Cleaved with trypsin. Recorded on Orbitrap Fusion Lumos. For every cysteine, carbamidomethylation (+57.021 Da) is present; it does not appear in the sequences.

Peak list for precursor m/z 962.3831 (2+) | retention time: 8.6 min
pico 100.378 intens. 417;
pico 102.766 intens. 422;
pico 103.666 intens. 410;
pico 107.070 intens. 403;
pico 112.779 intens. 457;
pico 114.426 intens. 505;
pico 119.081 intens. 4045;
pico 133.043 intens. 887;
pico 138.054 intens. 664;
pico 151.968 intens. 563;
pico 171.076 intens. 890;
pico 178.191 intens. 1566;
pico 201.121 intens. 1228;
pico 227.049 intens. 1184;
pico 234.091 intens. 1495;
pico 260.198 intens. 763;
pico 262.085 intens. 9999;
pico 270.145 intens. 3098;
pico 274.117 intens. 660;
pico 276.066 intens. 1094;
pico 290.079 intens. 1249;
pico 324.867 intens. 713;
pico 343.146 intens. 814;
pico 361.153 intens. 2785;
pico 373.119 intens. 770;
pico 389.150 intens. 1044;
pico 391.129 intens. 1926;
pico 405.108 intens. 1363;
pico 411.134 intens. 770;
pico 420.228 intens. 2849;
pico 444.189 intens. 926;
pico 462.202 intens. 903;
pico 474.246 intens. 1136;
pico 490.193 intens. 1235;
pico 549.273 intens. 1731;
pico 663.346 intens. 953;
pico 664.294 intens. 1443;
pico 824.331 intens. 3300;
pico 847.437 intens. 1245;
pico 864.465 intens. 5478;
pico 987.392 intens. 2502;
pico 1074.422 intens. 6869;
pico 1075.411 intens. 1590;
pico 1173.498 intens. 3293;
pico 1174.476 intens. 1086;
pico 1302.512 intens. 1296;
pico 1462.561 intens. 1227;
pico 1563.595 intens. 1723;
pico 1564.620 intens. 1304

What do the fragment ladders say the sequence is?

Neutral mass 1922.752 Da (precursor m/z 962.3831, 2+).

y series, reading in from the C-terminus, initial value water plus a proton (19.018):
y2 260.198: +241.180 = possibly K + L/I
y3 420.228: +160.030 = C(+57.02)
y4 549.273: +129.045 = E
y5 664.294: +115.021 = D
y6 824.331: +160.037 = C(+57.02)
y7 987.392: +163.061 = Y
y8 1074.422: +87.030 = S
y9 1173.498: +99.076 = V
y11 1462.561: +289.063 = possibly C(+57.02) + E
y12 1563.595: +101.034 = T
Beyond the last y ion, up to the whole peptide (MH+): 360.16 = a gap, left open

For the b series, read from the N-terminus and start from a proton (1.007):
b2 262.085: +261.078 = possibly C(+57.02) + T, or M(+15.99) + N
b3 361.153: +99.068 = V
b4 462.202: +101.049 = T

Combined: <gap 261.078>VT<gap 289.063>VSYCDEC<gap 241.180>. These steps give only the mass of each gap.

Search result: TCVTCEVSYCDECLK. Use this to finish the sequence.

The gap of 261.078 is TC(cam), calculated 261.078.
The gap of 289.063 is C(cam)E, calculated 289.073.
The gap of 241.180 is LK, calculated 241.179.
The peptide's calculated mass is 1922.752 Da.

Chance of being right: 99%
Identified fragments:
| m/z | ion |
|---|---|
| 260.198 | y2 |
| 420.228 | y3 |
| 549.273 | y4 |
| 664.294 | y5 |
| 824.331 | y6 |
| 987.392 | y7 |
| 1074.422 | y8 |
| 1173.498 | y9 |
| 1302.512 | y10 |
| 1462.561 | y11 |
| 1563.595 | y12 |
| 262.085 | b2 |
| 361.153 | b3 |
| 462.202 | b4 |
| 343.146 | b3-H2O |
| 444.189 | b4-H2O |
| 234.091 | a2 |
| 201.121 | int(VT) |
| 276.066 | int(CD) |
| 290.079 | int(CE) |
| 373.119 | int(TCE-H2O) |
| 389.150 | int(CEV) |
| 391.129 | int(TCE) |
| 405.108 | int(CDE) |
| 411.134 | int(SYC) |
| 490.193 | int(VTCE) |
| 133.043 | imm. C(cam) |